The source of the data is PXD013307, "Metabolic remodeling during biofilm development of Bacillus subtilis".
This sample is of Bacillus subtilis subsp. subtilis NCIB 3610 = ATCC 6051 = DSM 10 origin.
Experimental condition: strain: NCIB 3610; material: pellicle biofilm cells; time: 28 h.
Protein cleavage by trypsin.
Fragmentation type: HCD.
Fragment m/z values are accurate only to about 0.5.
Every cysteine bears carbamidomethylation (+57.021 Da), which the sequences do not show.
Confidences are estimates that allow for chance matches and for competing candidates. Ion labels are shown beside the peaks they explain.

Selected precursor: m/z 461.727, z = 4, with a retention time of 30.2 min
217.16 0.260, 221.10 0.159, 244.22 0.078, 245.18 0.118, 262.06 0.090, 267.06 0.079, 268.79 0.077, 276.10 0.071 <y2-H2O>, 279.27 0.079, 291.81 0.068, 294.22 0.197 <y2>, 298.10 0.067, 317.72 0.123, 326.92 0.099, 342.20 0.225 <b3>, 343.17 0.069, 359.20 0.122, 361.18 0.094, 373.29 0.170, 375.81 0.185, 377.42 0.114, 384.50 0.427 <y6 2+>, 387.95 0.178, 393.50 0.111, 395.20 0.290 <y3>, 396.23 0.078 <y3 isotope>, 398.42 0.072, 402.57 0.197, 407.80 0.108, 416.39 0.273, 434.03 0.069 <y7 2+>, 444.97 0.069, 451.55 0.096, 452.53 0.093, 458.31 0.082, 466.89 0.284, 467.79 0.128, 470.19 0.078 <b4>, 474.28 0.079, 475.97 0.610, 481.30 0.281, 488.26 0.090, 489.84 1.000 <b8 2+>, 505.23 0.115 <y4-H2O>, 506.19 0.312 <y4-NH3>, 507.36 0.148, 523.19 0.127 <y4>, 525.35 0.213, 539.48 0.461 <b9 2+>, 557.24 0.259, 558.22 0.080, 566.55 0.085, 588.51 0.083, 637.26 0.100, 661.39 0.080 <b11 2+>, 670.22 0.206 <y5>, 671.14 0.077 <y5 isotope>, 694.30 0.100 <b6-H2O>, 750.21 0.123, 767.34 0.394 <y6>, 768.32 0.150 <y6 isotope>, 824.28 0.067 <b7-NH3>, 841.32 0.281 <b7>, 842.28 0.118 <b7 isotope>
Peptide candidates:
- FGHQQNEHVPFQTFK [secure]
Mods: none | Intensity explained: 46% | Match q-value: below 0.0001 | Measured neutral mass: 1842.879 Da